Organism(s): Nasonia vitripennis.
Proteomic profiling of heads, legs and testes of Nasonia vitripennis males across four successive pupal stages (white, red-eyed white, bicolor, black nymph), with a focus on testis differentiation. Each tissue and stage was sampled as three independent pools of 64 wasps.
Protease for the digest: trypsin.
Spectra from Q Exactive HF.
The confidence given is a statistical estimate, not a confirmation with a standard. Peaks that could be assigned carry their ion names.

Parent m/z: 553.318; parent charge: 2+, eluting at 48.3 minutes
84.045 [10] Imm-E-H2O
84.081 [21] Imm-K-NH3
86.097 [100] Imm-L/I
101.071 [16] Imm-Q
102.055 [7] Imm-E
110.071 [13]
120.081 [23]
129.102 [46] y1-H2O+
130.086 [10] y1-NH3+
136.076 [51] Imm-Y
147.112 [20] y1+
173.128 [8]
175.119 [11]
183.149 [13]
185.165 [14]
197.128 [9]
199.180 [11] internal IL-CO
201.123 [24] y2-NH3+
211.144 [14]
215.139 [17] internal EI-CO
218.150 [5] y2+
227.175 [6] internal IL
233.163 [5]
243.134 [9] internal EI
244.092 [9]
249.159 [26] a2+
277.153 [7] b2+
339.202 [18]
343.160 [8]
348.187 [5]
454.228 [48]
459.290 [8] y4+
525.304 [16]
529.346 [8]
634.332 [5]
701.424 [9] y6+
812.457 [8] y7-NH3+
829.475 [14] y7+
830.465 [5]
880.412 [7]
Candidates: {"LYQEILQAK": 0.99}
Modified residues: none
Molecular formula: C51H84N12O15
Intensity explained: 64%
Cleavages seen: 5 of 8
Source protein: DHHA2 domain-containing protein (A0A7M7Q632)
Protein positions: 222-230
Protein's organism: Nasonia vitripennis
Precursor neutral mass: 1104.621 Da